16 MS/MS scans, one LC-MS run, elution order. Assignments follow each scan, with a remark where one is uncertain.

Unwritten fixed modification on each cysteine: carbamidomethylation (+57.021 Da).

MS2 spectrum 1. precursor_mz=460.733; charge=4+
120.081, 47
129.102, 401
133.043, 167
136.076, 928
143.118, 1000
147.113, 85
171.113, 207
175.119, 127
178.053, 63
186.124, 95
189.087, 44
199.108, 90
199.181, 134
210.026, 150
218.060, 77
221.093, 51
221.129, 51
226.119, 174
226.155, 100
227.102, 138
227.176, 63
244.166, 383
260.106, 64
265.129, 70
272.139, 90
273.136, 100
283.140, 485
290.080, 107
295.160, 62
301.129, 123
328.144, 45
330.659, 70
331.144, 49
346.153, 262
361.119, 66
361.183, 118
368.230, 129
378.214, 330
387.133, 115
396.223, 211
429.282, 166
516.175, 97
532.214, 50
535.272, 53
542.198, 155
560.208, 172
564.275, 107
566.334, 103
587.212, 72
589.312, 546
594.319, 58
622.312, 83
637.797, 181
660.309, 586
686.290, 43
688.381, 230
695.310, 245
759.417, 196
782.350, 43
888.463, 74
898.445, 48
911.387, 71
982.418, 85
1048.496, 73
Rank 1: AVGD[Dehydrated]KLPECEAVCGKPK (prob. 85%)
PTMs: dehydration on D4
Molecular formula: C78H130N22O25S2
Calculated monoisotopic mass: 1838.9019 Da
Precursor neutral mass: 1838.903 Da
Peak annotations:
* 129.10 = y1-H2O
* 133.04 = imm C(cam)
* 143.12 = a2
* 147.11 = y1
* 171.11 = b2
* 226.16 = y2-H2O
* 244.17 = y2
* 283.14 = int GD[Dehydrated]K
* 295.16 = y5^2
* 331.14 = int AVC
* 346.15 = int CGK
* 361.12 = int CEA
* 387.13 = int PEC
* 396.22 = int GD[Dehydrated]KL
* 429.28 = y4
* 516.18 = int PECE
* 566.33 = b6
* 587.21 = int PECEA
* 589.31 = y5
* 637.80 = y11^2
* 688.38 = y6
* 759.42 = y7
* 888.46 = y8
* 1048.50 = y9

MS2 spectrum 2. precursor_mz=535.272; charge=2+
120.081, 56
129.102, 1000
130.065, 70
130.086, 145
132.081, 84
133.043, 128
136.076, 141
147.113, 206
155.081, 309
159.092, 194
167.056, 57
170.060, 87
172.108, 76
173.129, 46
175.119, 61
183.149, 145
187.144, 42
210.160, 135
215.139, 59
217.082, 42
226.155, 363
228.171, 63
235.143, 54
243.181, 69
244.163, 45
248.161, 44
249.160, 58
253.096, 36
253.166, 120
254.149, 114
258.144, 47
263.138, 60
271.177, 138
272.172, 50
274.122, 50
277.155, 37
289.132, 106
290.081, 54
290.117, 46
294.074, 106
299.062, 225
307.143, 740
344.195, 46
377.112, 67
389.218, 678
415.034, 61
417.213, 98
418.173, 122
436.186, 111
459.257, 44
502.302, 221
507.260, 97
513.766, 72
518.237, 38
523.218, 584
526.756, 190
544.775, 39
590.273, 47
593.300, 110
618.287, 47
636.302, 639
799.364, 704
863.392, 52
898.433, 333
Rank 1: [Carbamyl]-KVYLSECK (prob. 90%)
PTMs: carbamylation on the N-terminus
Molecular formula: C46H76N12O15S
Calculated monoisotopic mass: 1068.5274 Da
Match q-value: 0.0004
Precursor neutral mass: 1068.529 Da
Peak annotations:
* 129.10 = y1-H2O
* 130.09 = y1-NH3
* 133.04 = imm C(cam)
* 136.08 = imm Y
* 147.11 = y1
* 172.11 = b1
* 217.08 = int SE
* 235.14 = int VY-CO
* 243.18 = a2
* 249.16 = int YL-CO
* 253.17 = b2-H2O
* 254.15 = b2-NH3
* 263.14 = int VY
* 271.18 = b2
* 277.16 = int YL
* 289.13 = y2-H2O
* 290.08 = int EC
* 290.12 = y2-NH3
* 307.14 = y2
* 377.11 = int SEC
* 417.21 = b3-NH3
* 418.17 = y3-H2O
* 436.19 = y3
* 523.22 = y4
* 526.76 = parent-NH3^2
* 618.29 = y5-H2O
* 636.30 = y5
* 799.36 = y6
* 898.43 = y7

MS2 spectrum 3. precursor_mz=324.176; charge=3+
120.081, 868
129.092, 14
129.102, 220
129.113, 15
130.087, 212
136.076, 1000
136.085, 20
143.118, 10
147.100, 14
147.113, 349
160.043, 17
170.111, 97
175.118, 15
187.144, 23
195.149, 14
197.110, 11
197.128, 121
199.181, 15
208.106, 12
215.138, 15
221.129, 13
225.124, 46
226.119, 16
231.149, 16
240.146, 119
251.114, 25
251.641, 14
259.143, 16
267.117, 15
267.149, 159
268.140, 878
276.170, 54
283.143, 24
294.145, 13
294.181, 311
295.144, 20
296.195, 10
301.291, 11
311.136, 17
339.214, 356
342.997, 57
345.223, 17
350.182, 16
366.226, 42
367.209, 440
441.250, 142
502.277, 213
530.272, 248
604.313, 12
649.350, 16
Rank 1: [Glu->pyro-Glu]-ERVYFFK (prob. 50%)
Precursor neutral mass: 969.506 Da
Peak annotations:
* 120.08 = imm F
* 129.10 = y1-H2O
* 129.11 = imm R
* 130.09 = y1-NH3
* 136.08 = imm Y
* 147.11 = y1
* 221.13 = y3^2
* 240.15 = a2
* 251.11 = b2-NH3
* 267.15 = int FF-CO
* 268.14 = b2
* 276.17 = y2-H2O
* 294.15 = y4-NH3^2
* 294.18 = y2
* 295.14 = int FF
* 339.21 = a3
* 350.18 = b3-NH3
* 367.21 = b3
* 441.25 = y3
* 502.28 = a4
* 530.27 = b4
* 604.31 = y4

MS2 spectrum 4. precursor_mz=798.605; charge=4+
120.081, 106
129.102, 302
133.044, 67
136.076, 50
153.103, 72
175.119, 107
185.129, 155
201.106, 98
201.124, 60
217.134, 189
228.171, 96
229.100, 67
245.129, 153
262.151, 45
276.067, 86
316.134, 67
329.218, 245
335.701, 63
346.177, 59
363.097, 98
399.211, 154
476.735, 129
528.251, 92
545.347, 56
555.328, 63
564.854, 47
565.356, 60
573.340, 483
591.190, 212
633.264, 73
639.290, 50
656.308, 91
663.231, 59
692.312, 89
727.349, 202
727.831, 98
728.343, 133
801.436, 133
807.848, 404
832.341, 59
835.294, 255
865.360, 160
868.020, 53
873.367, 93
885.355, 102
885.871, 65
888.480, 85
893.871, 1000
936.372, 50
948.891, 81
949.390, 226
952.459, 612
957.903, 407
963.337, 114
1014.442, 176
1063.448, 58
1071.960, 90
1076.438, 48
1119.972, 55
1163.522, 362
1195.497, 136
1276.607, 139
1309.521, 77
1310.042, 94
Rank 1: KVTPFPMSCDLQGDCACRDPQAQEHSR at M+1 (prob. 99%)
PTMs: only the fixed ones
Molecular formula: C129H204N42O45S4
Calculated monoisotopic mass: 3189.3849 Da
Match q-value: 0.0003
Precursor neutral mass: 3190.391 Da (M+1 peak)
Peak annotations:
* 120.08 = imm F
* 133.04 = imm C(cam)
* 175.12 = y1
* 201.11 = int PM-CO
* 201.12 = int VT
* 217.13 = int PF-CO
* 228.17 = b2
* 229.10 = int PM
* 245.13 = int PF
* 262.15 = y2
* 276.07 = int CD
* 316.13 = int PMS
* 329.22 = b3
* 335.70 = b6^2
* 346.18 = int TPF
* 363.10 = int SCD
* 399.21 = y3
* 476.74 = y8^2
* 528.25 = y4
* 545.35 = a5
* 555.33 = b5-H2O
* 573.34 = b5
* 591.19 = int PMSCD
* 639.29 = y5-NH3
* 656.31 = y5
* 692.31 = y11^2
* 727.35 = y6
* 727.83 = y12^2
* 801.44 = b7
* 807.85 = y13^2
* 865.36 = y14^2
* 873.37 = y22^3
* 885.36 = y15-NH3^2
* 893.87 = y15^2
* 948.89 = y16-H2O^2
* 949.39 = y16-NH3^2
* 952.46 = y8
* 957.90 = y16^2
* 1014.44 = y17^2
* 1063.45 = y18-NH3^2
* 1071.96 = y18^2
* 1119.97 = b19^2
* 1163.52 = b10
* 1195.50 = y20^2
* 1276.61 = b11
* 1309.52 = y22^2

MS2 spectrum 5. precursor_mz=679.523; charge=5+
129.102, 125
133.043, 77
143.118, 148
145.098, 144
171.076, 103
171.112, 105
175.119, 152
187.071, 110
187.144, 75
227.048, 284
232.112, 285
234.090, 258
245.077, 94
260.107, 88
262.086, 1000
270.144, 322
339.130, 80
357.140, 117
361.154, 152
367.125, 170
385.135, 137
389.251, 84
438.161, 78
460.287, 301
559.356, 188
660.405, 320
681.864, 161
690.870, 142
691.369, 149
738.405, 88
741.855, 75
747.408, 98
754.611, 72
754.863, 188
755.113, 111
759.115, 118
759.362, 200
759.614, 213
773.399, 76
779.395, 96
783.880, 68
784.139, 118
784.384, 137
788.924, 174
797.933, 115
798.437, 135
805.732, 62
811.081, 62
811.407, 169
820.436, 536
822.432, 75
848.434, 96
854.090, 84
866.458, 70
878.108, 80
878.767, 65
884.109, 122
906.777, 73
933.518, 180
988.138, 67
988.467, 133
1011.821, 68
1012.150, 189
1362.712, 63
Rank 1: no reliable match
Precursor neutral mass: 3392.579 Da

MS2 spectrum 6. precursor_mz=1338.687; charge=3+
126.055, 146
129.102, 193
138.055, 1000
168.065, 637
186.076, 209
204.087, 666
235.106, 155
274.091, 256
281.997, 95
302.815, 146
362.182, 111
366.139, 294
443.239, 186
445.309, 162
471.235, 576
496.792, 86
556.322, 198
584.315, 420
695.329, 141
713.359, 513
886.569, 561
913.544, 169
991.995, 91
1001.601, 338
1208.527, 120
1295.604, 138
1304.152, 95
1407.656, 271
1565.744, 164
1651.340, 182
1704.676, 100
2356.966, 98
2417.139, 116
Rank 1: SFVHLEPMSHELPCGHTQTVQAHYILN[Deamidated]GGTLLGLKK (prob. 90%)
PTMs: deamidation on N27
Molecular formula: C179H281N49O52S2
Calculated monoisotopic mass: 4013.0292 Da
Precursor neutral mass: 4013.039 Da
Peak annotations:
* 129.10 = y1-H2O
* 235.11 = b2
* 443.24 = a4
* 445.31 = y4
* 471.24 = b4
* 556.32 = a5
* 584.32 = b5
* 695.33 = b12-H2O^2
* 713.36 = b6
* 886.57 = y9
* 913.54 = y17^2
* 1001.60 = y10
* 1407.66 = b12
* 1651.34 = y30^2

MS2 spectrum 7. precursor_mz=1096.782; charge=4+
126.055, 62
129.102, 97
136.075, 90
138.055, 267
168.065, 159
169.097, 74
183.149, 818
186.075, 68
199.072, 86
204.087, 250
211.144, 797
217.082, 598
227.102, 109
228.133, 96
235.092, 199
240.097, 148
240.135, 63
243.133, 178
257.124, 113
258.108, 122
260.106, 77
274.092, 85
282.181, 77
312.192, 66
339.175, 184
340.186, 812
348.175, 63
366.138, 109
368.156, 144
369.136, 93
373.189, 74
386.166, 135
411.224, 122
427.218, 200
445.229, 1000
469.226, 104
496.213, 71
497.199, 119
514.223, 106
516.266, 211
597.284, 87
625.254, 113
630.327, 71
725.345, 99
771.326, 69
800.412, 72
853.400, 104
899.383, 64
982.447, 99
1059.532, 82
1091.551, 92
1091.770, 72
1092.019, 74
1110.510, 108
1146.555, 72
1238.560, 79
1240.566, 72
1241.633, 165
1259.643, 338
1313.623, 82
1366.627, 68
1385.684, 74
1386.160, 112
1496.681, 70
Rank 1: EKESQDKTLSLPELEQQQEQQQEQQQEQVQMLAPLES at M+2 (prob. 55%)
Precursor neutral mass: 4383.099 Da (M+2 peak)
Peak annotations:
* 217.08 = y2-H2O
* 235.09 = y2
* 240.14 = b2-H2O
* 282.18 = int LAP
* 340.19 = int LPE
* 348.18 = y3
* 368.16 = int EQQ-H2O
* 373.19 = int QML
* 386.17 = int EQQ
* 411.22 = int APLE
* 427.22 = y4-H2O
* 445.23 = y4
* 469.23 = int PELE
* 514.22 = int EQQQ
* 516.27 = y5
* 597.28 = int PELEQ
* 630.33 = b11^2
* 725.35 = int PELEQQ
* 1059.53 = b9
* 1091.77 = parent-H2O^4
* 1092.02 = parent-NH3^4
* 1146.56 = b10
* 1241.63 = b11-H2O
* 1259.64 = b11

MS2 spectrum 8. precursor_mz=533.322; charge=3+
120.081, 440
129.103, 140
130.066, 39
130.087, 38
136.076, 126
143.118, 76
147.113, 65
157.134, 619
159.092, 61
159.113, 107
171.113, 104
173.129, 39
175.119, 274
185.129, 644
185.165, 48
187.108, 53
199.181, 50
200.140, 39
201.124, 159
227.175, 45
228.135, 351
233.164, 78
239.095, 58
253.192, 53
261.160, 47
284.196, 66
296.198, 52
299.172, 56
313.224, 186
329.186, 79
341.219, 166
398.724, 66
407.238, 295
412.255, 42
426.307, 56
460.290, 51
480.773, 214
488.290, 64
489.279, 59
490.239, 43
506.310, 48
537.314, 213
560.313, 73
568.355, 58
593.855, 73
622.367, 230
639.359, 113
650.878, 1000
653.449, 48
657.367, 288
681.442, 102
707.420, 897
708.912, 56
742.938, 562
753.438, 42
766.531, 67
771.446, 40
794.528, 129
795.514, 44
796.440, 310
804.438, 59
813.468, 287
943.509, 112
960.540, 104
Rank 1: no confident match
Precursor neutral mass: 1596.944 Da

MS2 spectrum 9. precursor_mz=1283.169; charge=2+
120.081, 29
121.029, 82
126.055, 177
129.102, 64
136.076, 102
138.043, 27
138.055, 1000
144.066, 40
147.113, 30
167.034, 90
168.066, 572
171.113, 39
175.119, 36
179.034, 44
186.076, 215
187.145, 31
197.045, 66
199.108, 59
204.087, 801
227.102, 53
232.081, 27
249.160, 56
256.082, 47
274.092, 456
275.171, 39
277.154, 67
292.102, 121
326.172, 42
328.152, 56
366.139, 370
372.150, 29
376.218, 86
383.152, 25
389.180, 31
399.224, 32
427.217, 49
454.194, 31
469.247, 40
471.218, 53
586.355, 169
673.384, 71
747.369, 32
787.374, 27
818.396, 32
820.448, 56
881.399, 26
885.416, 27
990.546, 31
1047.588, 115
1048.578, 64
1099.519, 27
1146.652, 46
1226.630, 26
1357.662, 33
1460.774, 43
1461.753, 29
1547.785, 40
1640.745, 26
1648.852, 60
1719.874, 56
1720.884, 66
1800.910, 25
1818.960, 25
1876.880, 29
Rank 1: LYVN[Deamidated]GAQVATSGEQVGGIFSPLTQK (prob. 80%); or LYVNGAQ[Deamidated]VATSGEQVGGIFSPLTQK (prob. 10%)
Precursor neutral mass: 2564.323 Da
Peak annotations for the leading candidate:
* 120.08 = imm F
* 129.10 = y1-H2O
* 136.08 = imm Y
* 147.11 = y1
* 249.16 = a2
* 275.17 = y2
* 277.15 = b2
* 376.22 = b3
* 586.36 = y5
* 673.38 = y6
* 747.37 = b7
* 820.45 = y7
* 990.55 = y9
* 1047.59 = y10
* 1146.65 = y11
* 1226.63 = y24^2
* 1460.77 = y14
* 1547.79 = y15
* 1648.85 = y16
* 1719.87 = y17
* 1720.88 = y17 isotope
* 1818.96 = y18

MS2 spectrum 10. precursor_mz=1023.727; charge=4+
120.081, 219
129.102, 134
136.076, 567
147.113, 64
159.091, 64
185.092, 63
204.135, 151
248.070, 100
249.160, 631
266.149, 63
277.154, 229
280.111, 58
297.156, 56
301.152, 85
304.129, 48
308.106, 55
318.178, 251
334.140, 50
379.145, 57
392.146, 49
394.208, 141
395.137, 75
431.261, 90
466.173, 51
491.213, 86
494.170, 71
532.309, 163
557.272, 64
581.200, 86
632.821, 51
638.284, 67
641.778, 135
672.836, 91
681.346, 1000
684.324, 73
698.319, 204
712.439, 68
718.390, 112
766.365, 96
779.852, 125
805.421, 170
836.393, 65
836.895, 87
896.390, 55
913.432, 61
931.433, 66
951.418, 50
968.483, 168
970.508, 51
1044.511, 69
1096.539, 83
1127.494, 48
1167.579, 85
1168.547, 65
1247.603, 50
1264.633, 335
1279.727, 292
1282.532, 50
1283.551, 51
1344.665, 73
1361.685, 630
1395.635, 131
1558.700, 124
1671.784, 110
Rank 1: IYPSFTYYHSGQNLYLSCFADSNPPAQYSWTINGK at M+2 (prob. 90%)
PTMs: only the fixed ones
Molecular formula: C189H261N45O56S
Calculated monoisotopic mass: 4088.8680 Da
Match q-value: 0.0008
Precursor neutral mass: 4090.879 Da (M+2 peak)
Peak annotations:
* 120.08 = imm F
* 129.10 = y1-H2O
* 136.08 = imm Y
* 147.11 = y1
* 159.09 = imm W
* 185.09 = int PS
* 204.14 = y2
* 248.07 = int SC
* 249.16 = a2
* 266.15 = int PPA
* 277.15 = b2
* 280.11 = int CF-CO
* 297.16 = int PAQ
* 301.15 = y3-NH3
* 308.11 = int CF
* 318.18 = y3
* 334.14 = int FAD
* 379.15 = int CFA
* 394.21 = y7-H2O^2
* 395.14 = int SCF
* 431.26 = y4
* 466.17 = int SCFA
* 494.17 = int CFAD
* 532.31 = y5
* 557.27 = int PPAQY
* 632.82 = y11^2
* 672.84 = y12-NH3^2
* 681.35 = y12^2
* 718.39 = y6
* 779.85 = b13^2
* 805.42 = y7
* 836.39 = b14^2
* 836.90 = b14^2 isotope
* 968.48 = y8
* 1096.54 = y9
* 1167.58 = y10
* 1247.60 = y11-NH3
* 1264.63 = y11
* 1344.67 = y12-NH3
* 1361.69 = y12
* 1558.70 = b13
* 1671.78 = b14

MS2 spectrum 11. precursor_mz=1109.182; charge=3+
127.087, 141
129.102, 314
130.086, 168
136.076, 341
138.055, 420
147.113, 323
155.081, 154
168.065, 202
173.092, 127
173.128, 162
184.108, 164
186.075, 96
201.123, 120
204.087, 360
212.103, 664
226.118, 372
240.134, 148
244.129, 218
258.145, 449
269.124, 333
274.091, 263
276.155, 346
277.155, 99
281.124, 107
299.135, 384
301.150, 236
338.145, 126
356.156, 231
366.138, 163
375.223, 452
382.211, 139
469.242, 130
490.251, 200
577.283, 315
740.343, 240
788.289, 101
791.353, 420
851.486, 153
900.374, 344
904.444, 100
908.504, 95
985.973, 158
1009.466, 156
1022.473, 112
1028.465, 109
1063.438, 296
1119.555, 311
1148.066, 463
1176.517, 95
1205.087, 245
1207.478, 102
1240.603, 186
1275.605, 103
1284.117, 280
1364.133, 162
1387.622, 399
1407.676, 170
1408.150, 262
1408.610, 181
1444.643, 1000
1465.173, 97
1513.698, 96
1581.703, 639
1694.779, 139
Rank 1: [Carbamyl]-SLGPNSCSANGPGLYLIHGPNLYCYSDVEK (prob. 85%)
PTMs: carbamylation on the N-terminus
Molecular formula: C144H217N39O48S2
Calculated monoisotopic mass: 3324.5180 Da
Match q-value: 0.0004
Precursor neutral mass: 3324.524 Da
Peak annotations:
* 127.09 = int GP-CO
* 129.10 = y1-H2O
* 130.09 = y1-NH3
* 136.08 = imm Y
* 147.11 = y1
* 155.08 = int GP
* 184.11 = int PN-CO
* 212.10 = int PN
* 226.12 = b2-H2O
* 244.13 = b2
* 258.15 = y2-H2O
* 269.12 = int GPN
* 276.16 = y2
* 277.16 = int LY
* 281.12 = int PNS-H2O
* 299.14 = int PNS
* 301.15 = b3
* 356.16 = int GPNS
* 375.22 = y3
* 382.21 = int LGPN
* 490.25 = y4
* 577.28 = y5
* 740.34 = y6
* 791.35 = y13^2
* 900.37 = y7
* 904.44 = y15^2
* 985.97 = y16^2
* 1063.44 = y8
* 1119.56 = y19^2
* 1148.07 = y20^2
* 1176.52 = y9
* 1205.09 = y21^2
* 1240.60 = y22^2
* 1275.61 = y23-NH3^2
* 1284.12 = y23^2
* 1364.13 = y24^2
* 1387.62 = y11
* 1444.64 = y12
* 1581.70 = y13
* 1694.78 = y14

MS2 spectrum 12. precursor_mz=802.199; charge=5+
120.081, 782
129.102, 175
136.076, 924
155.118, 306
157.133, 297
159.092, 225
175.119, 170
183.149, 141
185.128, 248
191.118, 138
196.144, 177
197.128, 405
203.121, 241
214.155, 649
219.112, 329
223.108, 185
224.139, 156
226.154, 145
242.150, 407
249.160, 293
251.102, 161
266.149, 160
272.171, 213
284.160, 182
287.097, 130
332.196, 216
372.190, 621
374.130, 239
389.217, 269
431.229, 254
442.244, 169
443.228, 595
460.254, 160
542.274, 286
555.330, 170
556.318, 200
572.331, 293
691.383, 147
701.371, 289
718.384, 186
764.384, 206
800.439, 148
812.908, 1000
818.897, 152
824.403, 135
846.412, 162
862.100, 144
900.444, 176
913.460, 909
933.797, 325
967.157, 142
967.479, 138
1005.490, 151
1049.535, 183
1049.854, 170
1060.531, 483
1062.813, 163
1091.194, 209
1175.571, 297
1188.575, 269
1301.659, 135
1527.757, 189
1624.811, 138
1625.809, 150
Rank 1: QLFALYSGNDVTDISDDRFPKPPEIAN[Ammonia-loss]GYVEHLFR (prob. 35%)
Precursor neutral mass: 4005.959 Da
Peak annotations:
* 120.08 = imm F
* 136.08 = imm Y
* 157.13 = int AL-CO
* 175.12 = y1
* 185.13 = int AL
* 191.12 = int FA-CO
* 214.16 = a2
* 219.11 = int FA
* 223.11 = int YS-CO
* 224.14 = b2-H2O
* 226.15 = int PK
* 242.15 = b2
* 251.10 = int YS
* 287.10 = int GND
* 332.20 = int LFA
* 372.19 = b3-NH3
* 374.13 = int SGND
* 389.22 = b3
* 442.24 = b4-H2O
* 443.23 = b4-NH3
* 460.25 = b4
* 542.27 = y14^3
* 555.33 = b5-H2O
* 556.32 = b5-NH3
* 572.33 = y4
* 701.37 = y5
* 718.38 = y18^3
* 764.38 = y13^2
* 800.44 = y6
* 812.91 = y14^2
* 933.80 = y24^3
* 1091.19 = y29^3
* 1188.58 = y10
* 1301.66 = y11
* 1527.76 = y13

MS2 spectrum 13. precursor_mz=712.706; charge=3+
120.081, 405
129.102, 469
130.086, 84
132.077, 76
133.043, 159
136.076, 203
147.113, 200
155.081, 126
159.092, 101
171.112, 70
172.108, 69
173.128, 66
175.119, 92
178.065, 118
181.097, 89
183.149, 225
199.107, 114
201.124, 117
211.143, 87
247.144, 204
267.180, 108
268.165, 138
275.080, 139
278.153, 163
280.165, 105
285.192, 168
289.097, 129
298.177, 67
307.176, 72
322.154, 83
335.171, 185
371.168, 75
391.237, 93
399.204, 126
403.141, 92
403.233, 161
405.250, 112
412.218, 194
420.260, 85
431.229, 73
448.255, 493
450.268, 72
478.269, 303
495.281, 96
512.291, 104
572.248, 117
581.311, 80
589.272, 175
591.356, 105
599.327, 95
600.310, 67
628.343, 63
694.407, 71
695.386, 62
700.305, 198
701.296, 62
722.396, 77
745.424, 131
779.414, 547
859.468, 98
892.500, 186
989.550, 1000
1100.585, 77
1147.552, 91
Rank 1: [Carbamyl]-KIYPTVNCQPLGMISLMK (prob. 90%)
PTMs: carbamylation on the N-terminus
Molecular formula: C94H158N24O26S3
Calculated monoisotopic mass: 2135.0941 Da
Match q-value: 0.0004
Precursor neutral mass: 2135.096 Da
Peak annotations:
* 129.10 = y1-H2O
* 130.09 = y1-NH3
* 133.04 = imm C(cam)
* 136.08 = imm Y
* 147.11 = y1
* 171.11 = int LG
* 172.11 = b1
* 173.13 = int TV-CO
* 181.10 = int PT-H2O
* 183.15 = int PL-CO
* 199.11 = int PT
* 201.12 = int TV
* 211.14 = int PL
* 267.18 = b2-H2O
* 268.17 = b2-NH3
* 275.08 = int NC
* 278.15 = y2
* 280.17 = int PTV-H2O
* 285.19 = b2
* 289.10 = int CQ
* 298.18 = int PTV
* 391.24 = y3
* 399.20 = int PLGM
* 403.14 = int NCQ
* 412.22 = int PTVN
* 420.26 = a3
* 431.23 = b3-NH3
* 448.26 = b3
* 478.27 = y4
* 495.28 = y9^2
* 512.29 = int PLGMI
* 572.25 = int PTVNC
* 591.36 = y5
* 628.34 = b5-H2O
* 700.31 = int PTVNCQ
* 722.40 = y6
* 745.42 = b6
* 779.41 = y7
* 859.47 = b7
* 892.50 = y8
* 989.55 = y9
* 1100.59 = y10-NH3
* 1147.55 = b9

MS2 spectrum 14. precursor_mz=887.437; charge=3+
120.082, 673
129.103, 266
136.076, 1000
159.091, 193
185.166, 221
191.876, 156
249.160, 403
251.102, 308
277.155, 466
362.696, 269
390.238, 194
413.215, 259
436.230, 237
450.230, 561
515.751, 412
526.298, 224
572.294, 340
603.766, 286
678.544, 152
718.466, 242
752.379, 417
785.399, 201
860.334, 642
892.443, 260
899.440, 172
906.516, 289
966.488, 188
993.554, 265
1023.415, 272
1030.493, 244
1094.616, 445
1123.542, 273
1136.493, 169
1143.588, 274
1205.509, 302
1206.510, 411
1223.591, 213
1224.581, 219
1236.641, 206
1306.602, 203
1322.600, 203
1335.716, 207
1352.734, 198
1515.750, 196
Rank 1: VDRPFHFMIYEETSGMLLFLGR at M+2 (prob. 90%)
PTMs: none
Molecular formula: C123H184N30O32S2
Calculated monoisotopic mass: 2657.3134 Da
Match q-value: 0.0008
Precursor neutral mass: 2659.289 Da (M+2 peak)
Peak annotations:
* 120.08 = imm F
* 136.08 = imm Y
* 249.16 = int IY-CO
* 277.16 = int IY
* 450.23 = b7^2
* 515.75 = b8^2
* 572.29 = b9^2
* 718.47 = y6
* 752.38 = b6
* 899.44 = b7
* 906.52 = y8
* 993.55 = y9
* 1030.49 = b8
* 1094.62 = y10
* 1143.59 = b9
* 1515.75 = y13

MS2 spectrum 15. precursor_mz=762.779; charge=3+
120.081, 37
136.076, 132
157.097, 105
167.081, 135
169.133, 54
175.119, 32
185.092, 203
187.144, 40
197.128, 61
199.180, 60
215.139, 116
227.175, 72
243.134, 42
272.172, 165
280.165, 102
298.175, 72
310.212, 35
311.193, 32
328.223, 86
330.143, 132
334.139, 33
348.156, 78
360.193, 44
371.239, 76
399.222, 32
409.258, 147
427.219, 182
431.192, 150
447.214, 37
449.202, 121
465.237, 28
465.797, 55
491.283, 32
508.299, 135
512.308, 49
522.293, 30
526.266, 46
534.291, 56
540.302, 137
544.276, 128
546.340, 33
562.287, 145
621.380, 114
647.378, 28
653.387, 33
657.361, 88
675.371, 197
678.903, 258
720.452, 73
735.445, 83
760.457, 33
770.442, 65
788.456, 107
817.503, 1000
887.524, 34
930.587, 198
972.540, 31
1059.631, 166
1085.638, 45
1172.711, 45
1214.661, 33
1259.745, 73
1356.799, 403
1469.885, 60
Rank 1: [Carbamyl]-VPSYTLILPSLELPVLHVPR (prob. 35%)
Precursor neutral mass: 2285.315 Da
Peak annotations:
* 136.08 = imm Y
* 157.10 = int PS-CO
* 167.08 = int PS-H2O
* 169.13 = int PV-CO
* 175.12 = y1
* 185.09 = int PS
* 187.14 = int TL-CO
* 197.13 = int PV
* 199.18 = int LI-CO
* 215.14 = int TL
* 227.18 = int LI
* 243.13 = int LE
* 272.17 = y2
* 280.17 = int LPS-H2O
* 298.18 = int LPS
* 310.21 = int LPV
* 311.19 = y5^2
* 328.22 = int TLI
* 330.14 = int PSY-H2O
* 348.16 = int PSY
* 371.24 = y3
* 409.26 = y7^2
* 427.22 = int PSLE
* 449.20 = int PSYT
* 465.24 = int SYTL
* 465.80 = y8^2
* 491.28 = int YTLI
* 508.30 = y4
* 540.30 = int PSLEL
* 546.34 = int PVLHV
* 562.29 = int PSYTL
* 621.38 = y5
* 675.37 = int PSYTLI
* 678.90 = y12^2
* 720.45 = y6
* 735.45 = y13^2
* 817.50 = y7
* 930.59 = y8
* 1059.63 = y9
* 1172.71 = y10
* 1259.75 = y11
* 1356.80 = y12
* 1469.89 = y13

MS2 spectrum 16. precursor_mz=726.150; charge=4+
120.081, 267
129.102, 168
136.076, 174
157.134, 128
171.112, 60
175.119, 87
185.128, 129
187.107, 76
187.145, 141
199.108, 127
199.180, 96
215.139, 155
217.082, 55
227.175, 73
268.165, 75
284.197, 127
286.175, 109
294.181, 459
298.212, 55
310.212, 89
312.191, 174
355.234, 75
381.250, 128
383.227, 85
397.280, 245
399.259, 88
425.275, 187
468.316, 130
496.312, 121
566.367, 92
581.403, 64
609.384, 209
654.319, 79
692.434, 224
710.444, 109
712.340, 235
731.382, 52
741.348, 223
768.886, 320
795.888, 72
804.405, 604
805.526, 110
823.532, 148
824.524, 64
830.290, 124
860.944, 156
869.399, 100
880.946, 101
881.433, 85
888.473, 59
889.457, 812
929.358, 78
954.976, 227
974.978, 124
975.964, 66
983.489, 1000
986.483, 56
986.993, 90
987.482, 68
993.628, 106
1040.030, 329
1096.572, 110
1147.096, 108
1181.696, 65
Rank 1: none found
Precursor neutral mass: 2900.571 Da

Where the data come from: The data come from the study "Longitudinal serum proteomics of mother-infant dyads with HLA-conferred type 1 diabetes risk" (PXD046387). Taxonomy: Homo sapiens. Serum proteomes were profiled longitudinally in mother-infant dyads with HLA-conferred type 1 diabetes susceptibility, where infants were weaned to extensively hydrolyzed or regular infant formula. Maternal samples were taken in pregnancy, at delivery and postpartum, and infant samples from cord blood onward, to study feeding effects, dyad correlations and perinatal and age-related changes. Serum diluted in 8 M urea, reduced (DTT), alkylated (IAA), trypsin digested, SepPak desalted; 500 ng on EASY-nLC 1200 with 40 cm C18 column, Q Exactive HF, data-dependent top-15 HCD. Conditions of this sample: material: serum; clinical group: HLA-conferred type 1 diabetes risk; time: time of delivery. The digesting enzyme was trypsin. The instrument in this experiment was Q Exactive HF; ions were fragmented by HCD.